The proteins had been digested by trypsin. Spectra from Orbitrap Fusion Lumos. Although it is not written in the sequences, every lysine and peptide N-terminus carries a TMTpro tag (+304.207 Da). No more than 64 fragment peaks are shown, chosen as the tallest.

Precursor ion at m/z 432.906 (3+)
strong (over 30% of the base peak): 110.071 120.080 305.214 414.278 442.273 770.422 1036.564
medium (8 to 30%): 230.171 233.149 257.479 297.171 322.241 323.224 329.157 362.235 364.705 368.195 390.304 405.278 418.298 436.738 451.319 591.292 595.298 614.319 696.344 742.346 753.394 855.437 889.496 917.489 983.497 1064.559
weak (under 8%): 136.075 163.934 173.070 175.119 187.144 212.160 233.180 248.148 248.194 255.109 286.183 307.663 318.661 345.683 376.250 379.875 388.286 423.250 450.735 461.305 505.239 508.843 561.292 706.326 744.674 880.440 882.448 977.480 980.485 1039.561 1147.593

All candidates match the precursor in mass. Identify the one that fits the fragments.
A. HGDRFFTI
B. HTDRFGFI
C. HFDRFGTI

A.

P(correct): 0.90
Annotated peaks: imm. H = 110.07, imm. F = 120.08, y2 = 233.15, intact tag = 305.21, b3²⁺ = 307.66, GDR internal = 329.16, a1 = 414.28, b1 = 442.27, b5-NH3²⁺ = 450.74, b3 = 614.32, b4-NH3 = 753.39, b4 = 770.42, y7 = 855.44, a5 = 889.50, b5 = 917.49, a6 = 1036.56, b6 = 1064.56, b7-H2O = 1147.59